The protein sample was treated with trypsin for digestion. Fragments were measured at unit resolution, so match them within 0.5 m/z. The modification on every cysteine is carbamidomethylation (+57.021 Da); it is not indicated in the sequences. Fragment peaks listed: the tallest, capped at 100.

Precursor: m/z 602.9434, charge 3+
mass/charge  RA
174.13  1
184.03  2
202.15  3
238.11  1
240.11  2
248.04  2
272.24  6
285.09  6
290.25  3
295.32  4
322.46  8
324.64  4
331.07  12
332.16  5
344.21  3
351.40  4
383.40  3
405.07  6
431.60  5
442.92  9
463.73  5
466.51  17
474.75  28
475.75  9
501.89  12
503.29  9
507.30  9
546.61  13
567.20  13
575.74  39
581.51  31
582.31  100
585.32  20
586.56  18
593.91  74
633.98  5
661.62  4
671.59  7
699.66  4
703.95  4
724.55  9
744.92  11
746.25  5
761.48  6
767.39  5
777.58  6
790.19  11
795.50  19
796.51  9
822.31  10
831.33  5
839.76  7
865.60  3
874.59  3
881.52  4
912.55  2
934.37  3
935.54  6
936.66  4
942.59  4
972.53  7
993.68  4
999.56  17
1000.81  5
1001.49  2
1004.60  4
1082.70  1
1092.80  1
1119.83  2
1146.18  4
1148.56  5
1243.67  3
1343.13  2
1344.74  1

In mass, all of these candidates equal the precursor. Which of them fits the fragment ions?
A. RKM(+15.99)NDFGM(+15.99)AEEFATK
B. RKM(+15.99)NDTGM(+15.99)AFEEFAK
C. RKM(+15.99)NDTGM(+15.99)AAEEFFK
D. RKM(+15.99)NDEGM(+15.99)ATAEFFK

Choice A (RKM(+15.99)NDFGM(+15.99)AEEFATK). b and y ions matched in the spectrum: 17 for A, 9 for B, 8 for C and 8 for D.

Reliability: firm
Labelled peaks: 322.46 (b5-H2O(2+)), 466.51 (y4), 546.61 (b4), 661.62 (b5), 671.59 (b11(2+)), 724.55 (y6), 744.92 (b12(2+)), 777.58 (y7-H2O), 795.50 (y7), 796.51 (y7 iso1), 822.31 (b14-H2O(2+)), 865.60 (b7), 942.59 (y8), 999.56 (y9), 1243.67 (y11-H2O)